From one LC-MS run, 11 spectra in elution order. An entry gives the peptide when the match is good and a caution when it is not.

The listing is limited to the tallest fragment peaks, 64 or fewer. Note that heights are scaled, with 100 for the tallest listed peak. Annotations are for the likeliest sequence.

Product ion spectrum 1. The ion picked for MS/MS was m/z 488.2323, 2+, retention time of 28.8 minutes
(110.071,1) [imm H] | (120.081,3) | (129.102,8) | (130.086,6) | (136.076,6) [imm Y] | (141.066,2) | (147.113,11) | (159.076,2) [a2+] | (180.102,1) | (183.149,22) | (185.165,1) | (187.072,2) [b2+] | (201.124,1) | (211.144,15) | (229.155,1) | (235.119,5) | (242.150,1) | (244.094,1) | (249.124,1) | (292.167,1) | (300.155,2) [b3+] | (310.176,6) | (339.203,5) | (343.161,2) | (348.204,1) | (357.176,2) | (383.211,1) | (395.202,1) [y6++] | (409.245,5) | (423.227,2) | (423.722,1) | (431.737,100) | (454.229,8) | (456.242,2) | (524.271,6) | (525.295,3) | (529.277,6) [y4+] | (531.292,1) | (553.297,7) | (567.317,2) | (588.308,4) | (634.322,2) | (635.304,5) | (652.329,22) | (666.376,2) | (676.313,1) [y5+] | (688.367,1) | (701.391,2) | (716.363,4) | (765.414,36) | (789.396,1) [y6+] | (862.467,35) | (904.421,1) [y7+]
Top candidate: ADLM[+15.9949]PHLY
Chance of being right: 0.60
Could also be: none in contention
Observed mass: 974.450 Da

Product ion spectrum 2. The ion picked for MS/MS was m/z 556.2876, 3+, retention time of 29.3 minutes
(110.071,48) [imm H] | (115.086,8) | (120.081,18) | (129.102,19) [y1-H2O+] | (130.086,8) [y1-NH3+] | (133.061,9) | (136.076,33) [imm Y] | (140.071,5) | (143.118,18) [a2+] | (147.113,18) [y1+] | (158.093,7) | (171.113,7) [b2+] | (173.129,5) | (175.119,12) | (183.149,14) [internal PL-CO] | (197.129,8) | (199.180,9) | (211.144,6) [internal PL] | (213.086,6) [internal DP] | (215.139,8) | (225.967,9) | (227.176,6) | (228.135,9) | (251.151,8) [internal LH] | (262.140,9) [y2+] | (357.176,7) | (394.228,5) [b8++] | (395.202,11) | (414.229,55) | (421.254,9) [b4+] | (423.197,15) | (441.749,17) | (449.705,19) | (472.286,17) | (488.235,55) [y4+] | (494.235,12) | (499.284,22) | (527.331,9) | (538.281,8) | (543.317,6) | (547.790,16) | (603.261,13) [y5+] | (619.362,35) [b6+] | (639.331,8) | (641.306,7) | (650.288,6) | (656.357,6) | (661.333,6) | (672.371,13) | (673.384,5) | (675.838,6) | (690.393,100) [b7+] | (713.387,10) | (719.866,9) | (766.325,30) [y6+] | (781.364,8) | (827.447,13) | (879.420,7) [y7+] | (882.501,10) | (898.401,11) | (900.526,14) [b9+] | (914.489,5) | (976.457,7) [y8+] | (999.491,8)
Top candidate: AVLHPTAPLYDPEDK via the M+1 peak
Chance of being right: 0.99
Could also be: none in contention
Mods: none
Chemical formula: C76H116N18O24
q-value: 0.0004
Observed mass: 1665.841 Da (M+1 peak)

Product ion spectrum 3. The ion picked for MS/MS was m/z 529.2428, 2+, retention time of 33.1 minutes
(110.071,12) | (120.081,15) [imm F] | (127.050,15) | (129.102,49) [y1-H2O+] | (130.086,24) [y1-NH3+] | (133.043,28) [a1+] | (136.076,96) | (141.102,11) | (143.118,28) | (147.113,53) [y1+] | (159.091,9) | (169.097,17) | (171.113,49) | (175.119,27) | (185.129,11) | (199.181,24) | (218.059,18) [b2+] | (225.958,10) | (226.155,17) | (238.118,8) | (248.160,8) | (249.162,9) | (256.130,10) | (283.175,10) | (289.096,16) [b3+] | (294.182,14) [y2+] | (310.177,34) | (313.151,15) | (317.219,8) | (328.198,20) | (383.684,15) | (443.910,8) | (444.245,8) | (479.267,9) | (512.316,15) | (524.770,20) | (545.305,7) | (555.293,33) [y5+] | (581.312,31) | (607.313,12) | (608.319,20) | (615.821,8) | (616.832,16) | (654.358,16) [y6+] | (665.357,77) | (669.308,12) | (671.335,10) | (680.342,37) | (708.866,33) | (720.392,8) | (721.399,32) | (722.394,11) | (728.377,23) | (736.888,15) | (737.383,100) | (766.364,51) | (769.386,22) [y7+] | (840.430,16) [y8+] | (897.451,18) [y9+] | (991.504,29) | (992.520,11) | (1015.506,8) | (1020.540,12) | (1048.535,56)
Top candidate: C[+57.0215]GADVGGFFK
Chance of being right: 0.99
Could also be: none in contention
Mods: carbamidomethylation on C1
Chemical formula: C47H68N12O14S
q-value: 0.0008
Observed mass: 1056.471 Da

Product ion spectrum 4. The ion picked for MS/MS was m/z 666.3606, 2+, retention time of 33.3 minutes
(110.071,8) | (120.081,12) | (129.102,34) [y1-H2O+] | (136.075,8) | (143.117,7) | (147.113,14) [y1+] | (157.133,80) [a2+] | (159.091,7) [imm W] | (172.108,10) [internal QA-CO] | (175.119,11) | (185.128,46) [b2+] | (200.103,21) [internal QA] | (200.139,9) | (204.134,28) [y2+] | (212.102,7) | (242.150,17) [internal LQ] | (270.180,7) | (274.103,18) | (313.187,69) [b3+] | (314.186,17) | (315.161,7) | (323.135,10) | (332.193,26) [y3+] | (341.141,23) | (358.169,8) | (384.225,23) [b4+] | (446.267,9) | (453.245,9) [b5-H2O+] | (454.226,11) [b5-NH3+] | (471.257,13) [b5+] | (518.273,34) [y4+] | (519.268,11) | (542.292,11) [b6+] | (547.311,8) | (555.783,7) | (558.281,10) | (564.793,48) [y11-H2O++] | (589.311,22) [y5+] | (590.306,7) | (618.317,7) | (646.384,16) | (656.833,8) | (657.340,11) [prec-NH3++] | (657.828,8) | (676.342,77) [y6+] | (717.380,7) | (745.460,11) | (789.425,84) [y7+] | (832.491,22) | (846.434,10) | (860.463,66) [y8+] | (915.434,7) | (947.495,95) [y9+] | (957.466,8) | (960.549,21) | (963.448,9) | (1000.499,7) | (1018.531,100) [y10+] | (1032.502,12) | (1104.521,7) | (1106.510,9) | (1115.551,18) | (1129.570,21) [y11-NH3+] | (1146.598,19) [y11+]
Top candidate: ALQASALSAWQGK via the M+1 peak
Chance of being right: 0.99
Could also be: none in contention
Mods: none
Chemical formula: C59H95N17O18
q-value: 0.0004
Observed mass: 1330.707 Da (M+1 peak)

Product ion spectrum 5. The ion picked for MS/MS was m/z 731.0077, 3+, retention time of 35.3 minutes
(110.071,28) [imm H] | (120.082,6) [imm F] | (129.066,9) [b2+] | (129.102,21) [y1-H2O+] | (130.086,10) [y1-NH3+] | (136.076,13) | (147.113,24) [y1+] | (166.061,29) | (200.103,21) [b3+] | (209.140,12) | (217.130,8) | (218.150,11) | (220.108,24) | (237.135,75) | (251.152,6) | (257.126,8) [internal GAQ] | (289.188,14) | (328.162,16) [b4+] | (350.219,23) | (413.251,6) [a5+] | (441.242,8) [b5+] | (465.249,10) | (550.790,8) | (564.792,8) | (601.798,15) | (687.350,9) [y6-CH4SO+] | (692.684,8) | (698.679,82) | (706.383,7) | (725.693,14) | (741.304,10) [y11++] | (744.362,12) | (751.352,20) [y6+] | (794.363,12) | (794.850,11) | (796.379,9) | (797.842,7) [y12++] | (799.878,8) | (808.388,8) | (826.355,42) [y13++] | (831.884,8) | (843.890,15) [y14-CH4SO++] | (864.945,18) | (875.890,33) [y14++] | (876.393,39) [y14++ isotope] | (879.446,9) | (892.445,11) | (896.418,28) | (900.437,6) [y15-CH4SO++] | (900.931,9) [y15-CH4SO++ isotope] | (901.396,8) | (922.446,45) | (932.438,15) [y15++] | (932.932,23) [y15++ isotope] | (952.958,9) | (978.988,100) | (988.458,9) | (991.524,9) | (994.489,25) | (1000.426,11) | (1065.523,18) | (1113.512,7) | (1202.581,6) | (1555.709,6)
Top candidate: AGAQIVGINC[+57.0215]H[+57.0215]FDPM[+15.9949]TC[+57.0215]VK
Chance of being right: 0.60
Could also be: AGAQIVGINC[+57.0215]HFD[+57.0215]PM[+15.9949]TC[+57.0215]VK - 0.10
The site of the modification is ambiguous.
Observed mass: 2190.001 Da

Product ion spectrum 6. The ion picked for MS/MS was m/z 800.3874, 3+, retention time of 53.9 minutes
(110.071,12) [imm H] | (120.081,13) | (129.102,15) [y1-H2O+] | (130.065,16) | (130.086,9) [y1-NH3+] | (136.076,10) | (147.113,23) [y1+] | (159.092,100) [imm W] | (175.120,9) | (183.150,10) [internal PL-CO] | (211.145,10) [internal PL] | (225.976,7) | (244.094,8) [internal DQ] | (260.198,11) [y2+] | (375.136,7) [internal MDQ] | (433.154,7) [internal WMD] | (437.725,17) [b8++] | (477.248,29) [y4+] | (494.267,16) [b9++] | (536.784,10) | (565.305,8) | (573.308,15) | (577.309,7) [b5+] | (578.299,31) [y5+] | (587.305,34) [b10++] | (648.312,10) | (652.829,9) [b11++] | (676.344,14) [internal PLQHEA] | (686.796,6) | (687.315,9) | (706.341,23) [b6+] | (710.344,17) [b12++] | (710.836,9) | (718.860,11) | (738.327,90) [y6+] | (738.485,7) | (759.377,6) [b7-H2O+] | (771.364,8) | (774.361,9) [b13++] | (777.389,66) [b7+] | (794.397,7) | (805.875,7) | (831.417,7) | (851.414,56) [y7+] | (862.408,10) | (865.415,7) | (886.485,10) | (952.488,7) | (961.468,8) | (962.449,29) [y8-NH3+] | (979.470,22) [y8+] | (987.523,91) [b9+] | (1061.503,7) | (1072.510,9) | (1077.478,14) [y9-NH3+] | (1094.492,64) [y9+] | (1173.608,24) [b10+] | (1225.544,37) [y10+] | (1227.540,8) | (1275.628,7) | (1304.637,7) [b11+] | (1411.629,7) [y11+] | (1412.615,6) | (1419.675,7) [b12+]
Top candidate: TPLQHEAPLWMDQLC[+57.0215]TGC[+57.0215]IK via the M+1 peak
Chance of being right: 0.99
Could also be: none in contention
Mods: carbamidomethylation on C15 and carbamidomethylation on C18
Chemical formula: C104H164N28O31S3
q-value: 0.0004
Observed mass: 2398.140 Da (M+1 peak)

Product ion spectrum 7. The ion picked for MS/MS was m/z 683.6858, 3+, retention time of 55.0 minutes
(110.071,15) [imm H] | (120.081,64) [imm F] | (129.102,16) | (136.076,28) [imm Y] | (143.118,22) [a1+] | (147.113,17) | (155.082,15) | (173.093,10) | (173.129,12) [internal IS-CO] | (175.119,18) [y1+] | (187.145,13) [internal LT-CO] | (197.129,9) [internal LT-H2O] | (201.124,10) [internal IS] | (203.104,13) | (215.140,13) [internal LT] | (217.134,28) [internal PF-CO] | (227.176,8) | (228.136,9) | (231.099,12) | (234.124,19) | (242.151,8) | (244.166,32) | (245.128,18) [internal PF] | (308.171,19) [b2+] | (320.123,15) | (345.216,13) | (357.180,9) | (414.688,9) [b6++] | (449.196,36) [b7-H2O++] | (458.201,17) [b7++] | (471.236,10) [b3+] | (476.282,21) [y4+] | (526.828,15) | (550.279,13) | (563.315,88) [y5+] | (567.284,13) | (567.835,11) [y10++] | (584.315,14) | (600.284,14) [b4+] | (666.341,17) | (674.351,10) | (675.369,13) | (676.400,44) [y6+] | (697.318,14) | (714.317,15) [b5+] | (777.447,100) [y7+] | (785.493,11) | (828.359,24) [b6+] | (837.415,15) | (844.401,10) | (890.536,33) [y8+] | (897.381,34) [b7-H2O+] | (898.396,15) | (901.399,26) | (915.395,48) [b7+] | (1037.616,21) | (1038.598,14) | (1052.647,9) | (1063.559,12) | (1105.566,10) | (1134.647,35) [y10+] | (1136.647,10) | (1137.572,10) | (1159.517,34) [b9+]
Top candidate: [+57.0215]-IHYENNSPFLTISSITR
Chance of being right: 0.40
Could also be: IH[+57.0215]YENNSPFLTISSITR - 0.35
The site of the modification is ambiguous.
Observed mass: 2048.036 Da

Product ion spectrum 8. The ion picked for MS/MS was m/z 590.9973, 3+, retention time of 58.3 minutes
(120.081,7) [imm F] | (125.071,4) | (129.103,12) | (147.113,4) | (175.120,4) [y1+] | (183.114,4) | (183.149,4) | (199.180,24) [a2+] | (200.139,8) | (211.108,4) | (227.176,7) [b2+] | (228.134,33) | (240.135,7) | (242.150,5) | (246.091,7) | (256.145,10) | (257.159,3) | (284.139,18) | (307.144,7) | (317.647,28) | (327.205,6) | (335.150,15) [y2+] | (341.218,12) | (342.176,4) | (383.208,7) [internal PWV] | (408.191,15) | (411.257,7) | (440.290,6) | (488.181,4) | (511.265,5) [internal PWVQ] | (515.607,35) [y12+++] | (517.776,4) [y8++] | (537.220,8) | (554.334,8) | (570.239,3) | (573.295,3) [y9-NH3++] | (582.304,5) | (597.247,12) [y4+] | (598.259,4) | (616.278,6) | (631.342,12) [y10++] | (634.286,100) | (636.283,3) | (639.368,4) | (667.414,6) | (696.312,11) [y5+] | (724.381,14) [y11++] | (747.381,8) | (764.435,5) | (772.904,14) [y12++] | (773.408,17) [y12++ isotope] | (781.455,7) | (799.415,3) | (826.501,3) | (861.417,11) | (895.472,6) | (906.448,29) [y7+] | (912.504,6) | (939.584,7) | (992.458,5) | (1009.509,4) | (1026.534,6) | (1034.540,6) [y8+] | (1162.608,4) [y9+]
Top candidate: LIPWVQKPIVFDC[+57.0215]R
Chance of being right: 0.99
Could also be: none in contention
Mods: carbamidomethylation on C13
Chemical formula: C84H131N21O19S
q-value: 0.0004
Observed mass: 1769.970 Da

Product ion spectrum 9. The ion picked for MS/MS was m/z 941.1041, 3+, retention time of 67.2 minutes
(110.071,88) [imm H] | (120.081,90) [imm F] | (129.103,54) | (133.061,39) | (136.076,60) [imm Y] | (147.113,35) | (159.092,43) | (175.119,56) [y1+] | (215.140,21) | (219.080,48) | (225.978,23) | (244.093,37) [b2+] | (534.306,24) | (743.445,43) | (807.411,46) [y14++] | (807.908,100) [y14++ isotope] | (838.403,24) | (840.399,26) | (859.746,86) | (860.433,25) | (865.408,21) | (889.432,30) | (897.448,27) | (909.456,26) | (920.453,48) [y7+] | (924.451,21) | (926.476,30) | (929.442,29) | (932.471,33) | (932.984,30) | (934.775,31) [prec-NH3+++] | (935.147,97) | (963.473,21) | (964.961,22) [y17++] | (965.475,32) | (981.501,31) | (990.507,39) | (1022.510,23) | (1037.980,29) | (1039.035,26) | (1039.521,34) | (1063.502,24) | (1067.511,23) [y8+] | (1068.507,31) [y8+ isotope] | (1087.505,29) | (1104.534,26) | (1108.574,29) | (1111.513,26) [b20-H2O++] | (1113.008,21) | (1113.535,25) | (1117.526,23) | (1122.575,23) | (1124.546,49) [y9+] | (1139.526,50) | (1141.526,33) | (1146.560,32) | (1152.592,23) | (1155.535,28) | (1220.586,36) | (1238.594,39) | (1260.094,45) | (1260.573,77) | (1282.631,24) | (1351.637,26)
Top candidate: DQHDTFFLSDPALAHGFPQDYLER via the M+2 peak
Chance of being right: 0.65
Could also be: DQ[+0.9840]HDTFFLSDPALAHGFPQDYLER via the M+1 peak - 0.20
The 1 Da shift has two readings: isotope or deamidation.
Observed mass: 2820.290 Da (M+2 peak)

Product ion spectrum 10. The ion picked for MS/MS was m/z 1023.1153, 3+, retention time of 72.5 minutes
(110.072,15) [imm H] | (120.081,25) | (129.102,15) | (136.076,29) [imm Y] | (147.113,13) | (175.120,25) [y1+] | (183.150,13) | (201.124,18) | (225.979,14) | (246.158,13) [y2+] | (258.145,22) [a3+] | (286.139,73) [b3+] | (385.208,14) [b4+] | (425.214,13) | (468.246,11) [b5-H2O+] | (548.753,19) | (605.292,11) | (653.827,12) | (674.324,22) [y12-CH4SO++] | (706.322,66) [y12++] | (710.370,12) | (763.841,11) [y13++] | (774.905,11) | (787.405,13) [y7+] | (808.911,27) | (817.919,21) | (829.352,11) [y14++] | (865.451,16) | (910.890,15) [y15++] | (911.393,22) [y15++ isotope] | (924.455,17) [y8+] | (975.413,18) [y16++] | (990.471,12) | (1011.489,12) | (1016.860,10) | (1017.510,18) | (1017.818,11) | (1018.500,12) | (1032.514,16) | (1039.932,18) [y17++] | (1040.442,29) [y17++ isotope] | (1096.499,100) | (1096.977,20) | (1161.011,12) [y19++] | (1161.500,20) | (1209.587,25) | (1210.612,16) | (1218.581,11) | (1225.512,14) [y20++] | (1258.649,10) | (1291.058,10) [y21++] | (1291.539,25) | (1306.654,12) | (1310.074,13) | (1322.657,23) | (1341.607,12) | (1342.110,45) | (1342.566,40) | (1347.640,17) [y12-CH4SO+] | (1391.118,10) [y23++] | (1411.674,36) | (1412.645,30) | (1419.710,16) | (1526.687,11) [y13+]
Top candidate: DGIVTMEELEEYMDPM[+15.9949]NEHNALNEAR via the M+1 peak
Chance of being right: 0.98
Could also be: none in contention
Mods: oxidation on M16
Chemical formula: C126H196N34O49S3
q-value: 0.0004
Observed mass: 3066.324 Da (M+1 peak)

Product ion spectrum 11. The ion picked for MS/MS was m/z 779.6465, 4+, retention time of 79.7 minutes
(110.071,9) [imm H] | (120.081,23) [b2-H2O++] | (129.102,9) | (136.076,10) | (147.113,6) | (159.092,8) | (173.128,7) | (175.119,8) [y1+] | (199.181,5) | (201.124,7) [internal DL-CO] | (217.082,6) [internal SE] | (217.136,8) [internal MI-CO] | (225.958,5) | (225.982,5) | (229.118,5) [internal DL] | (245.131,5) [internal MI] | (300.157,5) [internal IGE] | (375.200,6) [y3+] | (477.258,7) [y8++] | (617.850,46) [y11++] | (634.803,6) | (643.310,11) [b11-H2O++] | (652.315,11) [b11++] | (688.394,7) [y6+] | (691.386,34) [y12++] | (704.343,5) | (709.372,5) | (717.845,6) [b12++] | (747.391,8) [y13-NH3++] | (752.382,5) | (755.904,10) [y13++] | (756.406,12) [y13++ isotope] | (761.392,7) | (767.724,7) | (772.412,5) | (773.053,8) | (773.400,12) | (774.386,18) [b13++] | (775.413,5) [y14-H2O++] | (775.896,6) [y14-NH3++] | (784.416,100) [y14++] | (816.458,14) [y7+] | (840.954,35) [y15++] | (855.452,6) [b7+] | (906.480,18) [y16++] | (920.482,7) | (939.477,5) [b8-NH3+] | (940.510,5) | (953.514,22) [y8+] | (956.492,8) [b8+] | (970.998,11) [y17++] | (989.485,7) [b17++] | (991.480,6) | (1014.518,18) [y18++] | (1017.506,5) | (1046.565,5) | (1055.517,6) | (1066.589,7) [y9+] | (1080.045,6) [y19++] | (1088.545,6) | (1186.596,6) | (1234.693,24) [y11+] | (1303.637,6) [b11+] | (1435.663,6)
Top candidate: QKDLLEQTMSEMIGEFPALHQTIVAER via the M+1 peak
Chance of being right: 0.99
Could also be: none in contention
Mods: none
Chemical formula: C135H220N36O44S2
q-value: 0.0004
Observed mass: 3114.557 Da (M+1 peak)

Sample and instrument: Species: Scophthalmus maximus. Sample details: material: liver lipid droplets; time: 48 hours post-injection; treatment: PBS injection (control). Enzymatic digestion was performed using trypsin. Mass spectrometer Q Exactive HF, fragmentation HCD.